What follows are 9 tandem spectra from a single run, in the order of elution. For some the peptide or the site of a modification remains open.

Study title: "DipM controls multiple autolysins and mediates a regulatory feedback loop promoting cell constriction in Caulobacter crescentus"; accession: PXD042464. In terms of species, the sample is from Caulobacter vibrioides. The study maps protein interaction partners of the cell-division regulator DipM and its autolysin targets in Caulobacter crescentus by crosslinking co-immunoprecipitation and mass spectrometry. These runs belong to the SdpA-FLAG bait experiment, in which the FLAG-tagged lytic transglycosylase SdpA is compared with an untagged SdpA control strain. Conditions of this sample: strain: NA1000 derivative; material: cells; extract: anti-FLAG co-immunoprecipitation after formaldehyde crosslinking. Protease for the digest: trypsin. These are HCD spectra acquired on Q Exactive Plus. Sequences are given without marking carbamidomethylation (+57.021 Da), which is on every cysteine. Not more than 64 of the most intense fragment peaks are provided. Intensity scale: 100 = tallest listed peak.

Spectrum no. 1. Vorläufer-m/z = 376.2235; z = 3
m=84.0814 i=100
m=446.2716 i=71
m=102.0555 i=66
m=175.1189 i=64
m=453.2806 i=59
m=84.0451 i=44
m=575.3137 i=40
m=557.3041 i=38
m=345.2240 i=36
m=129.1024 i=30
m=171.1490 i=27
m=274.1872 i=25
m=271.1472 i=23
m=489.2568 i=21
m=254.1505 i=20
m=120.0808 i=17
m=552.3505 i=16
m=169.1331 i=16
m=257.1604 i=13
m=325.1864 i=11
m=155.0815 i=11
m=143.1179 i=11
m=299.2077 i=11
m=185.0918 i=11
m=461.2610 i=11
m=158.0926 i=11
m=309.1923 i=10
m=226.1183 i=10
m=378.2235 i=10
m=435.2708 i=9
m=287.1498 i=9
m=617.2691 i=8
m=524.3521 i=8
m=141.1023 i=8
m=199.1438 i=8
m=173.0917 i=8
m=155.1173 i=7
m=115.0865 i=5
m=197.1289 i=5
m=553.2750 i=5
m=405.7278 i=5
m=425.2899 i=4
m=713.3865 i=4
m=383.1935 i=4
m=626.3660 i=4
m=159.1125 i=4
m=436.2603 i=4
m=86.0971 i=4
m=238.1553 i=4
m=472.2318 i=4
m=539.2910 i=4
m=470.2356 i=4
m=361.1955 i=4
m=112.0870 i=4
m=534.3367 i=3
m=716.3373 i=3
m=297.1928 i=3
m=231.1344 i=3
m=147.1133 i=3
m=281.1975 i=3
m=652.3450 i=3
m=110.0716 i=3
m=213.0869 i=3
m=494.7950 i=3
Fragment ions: 175.1189 y1, 274.1872 y2, 345.2240 y3, 446.2716 y4, 575.3137 y5, 299.2077 b3, 453.2806 b5, 552.3505 b6, 158.0926 y1-NH3, 257.1604 y2-NH3, 557.3041 y5-H2O, 713.3865 y7-H2O, 405.7278 y8-H2O²⁺, 281.1975 b3-H2O, 141.1023 b3-H2O²⁺, 435.2708 b5-H2O, 534.3367 b6-H2O, 425.2899 a5, 524.3521 a6, 155.0815 PG internal, 173.0917 TA internal, 226.1183 APG internal, 254.1505 PGV internal, 325.1864 VAPG internal, 383.1935 PGVE internal, 84.0451 E-H2O immonium, 84.0814 K-NH3 immonium, 102.0555 E immonium, 112.0870 R-NH3 immonium
Suggested sequence: KVAPGVETAVR (secure)
Elemental formula: C49H87N15O15
Explained intensity: 71%
Backbone bonds with an ion: 7 of 10
Species: Caulobacter vibrioides
Further peaks fit a co-eluting peptide: FRGQPVVVM[+15.9949]GHEK [z=4] - 147.1133 y1, 361.1955 b3, 470.2356 y4, 489.2568 b4, 617.2691 y5, 716.3373 y6

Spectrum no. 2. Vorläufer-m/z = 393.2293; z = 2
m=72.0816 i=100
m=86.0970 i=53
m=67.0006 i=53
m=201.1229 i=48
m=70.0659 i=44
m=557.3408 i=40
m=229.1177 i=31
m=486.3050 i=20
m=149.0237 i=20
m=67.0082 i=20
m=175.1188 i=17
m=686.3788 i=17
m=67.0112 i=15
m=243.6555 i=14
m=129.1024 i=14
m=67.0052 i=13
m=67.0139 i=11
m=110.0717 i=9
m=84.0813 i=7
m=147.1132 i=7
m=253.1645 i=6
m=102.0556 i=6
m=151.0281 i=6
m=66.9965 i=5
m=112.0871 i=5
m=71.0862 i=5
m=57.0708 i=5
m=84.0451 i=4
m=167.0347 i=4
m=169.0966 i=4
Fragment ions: 175.1188 y1, 486.3050 y4, 243.6555 y4²⁺, 557.3408 y5, 686.3788 y6, 229.1177 b2, 201.1229 a2, 169.0966 AP internal, 70.0659 P immonium, 72.0816 V immonium, 84.0451 E-H2O immonium, 86.0970 L/I immonium, 102.0556 E immonium, 112.0871 R-NH3 immonium
Suggested sequence: VEAPTIR (probable)
Elemental formula: C34H60N10O11
Explained intensity: 67%
Backbone bonds with an ion: 4 of 6
Species: Caulobacter vibrioides

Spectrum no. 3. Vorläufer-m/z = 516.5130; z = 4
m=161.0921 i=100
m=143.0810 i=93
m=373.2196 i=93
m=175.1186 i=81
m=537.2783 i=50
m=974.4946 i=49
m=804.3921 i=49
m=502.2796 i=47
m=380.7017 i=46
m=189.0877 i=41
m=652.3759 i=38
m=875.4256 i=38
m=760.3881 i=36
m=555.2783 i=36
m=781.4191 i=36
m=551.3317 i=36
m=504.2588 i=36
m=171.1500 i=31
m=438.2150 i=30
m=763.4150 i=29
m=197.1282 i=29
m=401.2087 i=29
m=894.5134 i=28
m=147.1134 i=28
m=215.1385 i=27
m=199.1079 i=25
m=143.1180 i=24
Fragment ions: 147.1134 y1, 551.3317 y5, 652.3759 y6, 781.4191 y7, 894.5134 y8, 189.0877 b2, 763.4150 y7-H2O, 161.0921 a2, 555.2783 PDDKV internal
Suggested sequence: STPDDKVPEAEIETPHVAK (probable)
Elemental formula: C89H143N23O33
Explained intensity: 31%
Backbone bonds with an ion: 6 of 18
Species: Caulobacter vibrioides

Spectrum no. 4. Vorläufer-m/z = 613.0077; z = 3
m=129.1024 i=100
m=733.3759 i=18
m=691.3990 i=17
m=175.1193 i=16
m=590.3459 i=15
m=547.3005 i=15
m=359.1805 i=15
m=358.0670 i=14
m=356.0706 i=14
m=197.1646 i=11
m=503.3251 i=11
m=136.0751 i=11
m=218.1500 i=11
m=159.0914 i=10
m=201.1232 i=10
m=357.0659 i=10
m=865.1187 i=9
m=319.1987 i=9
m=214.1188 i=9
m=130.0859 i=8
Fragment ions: 218.1500 y2, 319.1987 y3, 503.3251 y5, 590.3459 y6, 691.3990 y7, 129.1024 y1-H2O, 130.0859 y1-NH3, 201.1232 y2-NH3
Suggested sequence: KLTKFDLGNETSALTAK (probable)
Elemental formula: C81H137N21O27
Explained intensity: 54%
Backbone bonds with an ion: 5 of 16
Species: Caulobacter vibrioides

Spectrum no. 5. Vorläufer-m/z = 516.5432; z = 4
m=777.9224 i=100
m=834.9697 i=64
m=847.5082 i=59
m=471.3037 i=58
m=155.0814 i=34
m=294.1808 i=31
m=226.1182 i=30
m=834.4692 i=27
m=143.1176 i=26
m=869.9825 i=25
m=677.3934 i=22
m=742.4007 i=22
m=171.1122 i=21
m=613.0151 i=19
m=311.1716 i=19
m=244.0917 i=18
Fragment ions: 471.3037 y4, 742.4007 y13²⁺, 777.9224 y14²⁺, 834.4692 y15²⁺, 869.9825 y16²⁺, 171.1122 b2, 143.1176 a2, 155.0814 GP internal, 226.1182 AGP internal
Suggested sequence: VAGPALATRPVAEIMDAKPR (probable)
Elemental formula: C90H155N27O26S
Explained intensity: 60%
Backbone bonds with an ion: 6 of 19
Species: Caulobacter vibrioides

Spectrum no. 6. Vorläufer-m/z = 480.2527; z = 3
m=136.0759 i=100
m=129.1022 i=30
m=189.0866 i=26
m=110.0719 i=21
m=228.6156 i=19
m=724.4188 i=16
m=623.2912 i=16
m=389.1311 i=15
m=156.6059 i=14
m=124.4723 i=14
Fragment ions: 724.4188 y6, 389.1311 b4, 129.1022 y1-H2O, 189.0866 a2, 136.0759 Y immonium
Suggested sequence: SEGDAAALTTYVIK (uncertain)

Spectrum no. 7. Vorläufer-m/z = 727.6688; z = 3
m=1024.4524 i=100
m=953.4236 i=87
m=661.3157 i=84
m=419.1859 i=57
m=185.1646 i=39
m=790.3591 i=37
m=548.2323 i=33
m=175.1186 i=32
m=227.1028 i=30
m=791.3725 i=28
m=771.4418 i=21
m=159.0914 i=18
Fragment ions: 175.1186 y1, 419.1859 y3, 548.2323 y4, 661.3157 y5, 790.3591 y6, 953.4236 y7, 1024.4524 y8
Suggested sequence: SGLSGLNEGDQVAYELEEDR (probable)
Elemental formula: C90H141N25O38
Explained intensity: 76%
Backbone bonds with an ion: 7 of 19
Species: Caulobacter vibrioides

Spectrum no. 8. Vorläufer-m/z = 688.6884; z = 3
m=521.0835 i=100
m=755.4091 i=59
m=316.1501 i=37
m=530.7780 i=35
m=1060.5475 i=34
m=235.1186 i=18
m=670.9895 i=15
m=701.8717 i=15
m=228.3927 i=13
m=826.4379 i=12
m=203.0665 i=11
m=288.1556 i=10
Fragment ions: 826.4379 y8, 1060.5475 y10, 530.7780 y10²⁺, 701.8717 y14²⁺, 203.0665 b2, 316.1501 b3, 288.1556 a3, 235.1186 PH internal
Suggested sequence: SDLFQAAGLTPHAPSPLADR (probable)
Elemental formula: C91H142N26O29
Explained intensity: 48%
Backbone bonds with an ion: 5 of 19
Species: Caulobacter vibrioides

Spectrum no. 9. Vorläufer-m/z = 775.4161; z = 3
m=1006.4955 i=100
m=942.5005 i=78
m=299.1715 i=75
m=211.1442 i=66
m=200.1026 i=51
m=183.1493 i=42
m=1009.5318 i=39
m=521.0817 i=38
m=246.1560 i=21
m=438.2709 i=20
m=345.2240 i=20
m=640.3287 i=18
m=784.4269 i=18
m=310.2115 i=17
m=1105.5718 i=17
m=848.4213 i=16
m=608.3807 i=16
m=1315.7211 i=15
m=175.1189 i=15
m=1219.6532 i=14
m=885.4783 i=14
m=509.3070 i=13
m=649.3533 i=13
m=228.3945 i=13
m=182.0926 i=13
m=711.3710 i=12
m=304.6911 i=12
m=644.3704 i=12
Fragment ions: 175.1189 y1, 246.1560 y2, 345.2240 y3, 644.3704 y6, 848.4213 y8, 1006.4955 y10, 1105.5718 y11, 200.1026 b2, 299.1715 b3, 509.3070 b5, 608.3807 b6, 1009.5318 b10, 1219.6532 b12, 784.4269 y8-CH4SO, 885.4783 y9-CH4SO, 942.5005 y10-CH4SO, 649.3533 y13-H2O²⁺, 182.0926 b2-H2O, 183.1493 PL-CO internal, 211.1442 PL internal, 310.2115 VPL internal, 438.2709 PLVQ internal, 640.3287 PLVQSD internal
Suggested sequence: QAVPLVQSDAPLVGTGM[+15.9949]EAVVAR (secure)
Elemental formula: C100H170N28O33S
Explained intensity: 89%
Backbone bonds with an ion: 12 of 22
Species: Caulobacter vibrioides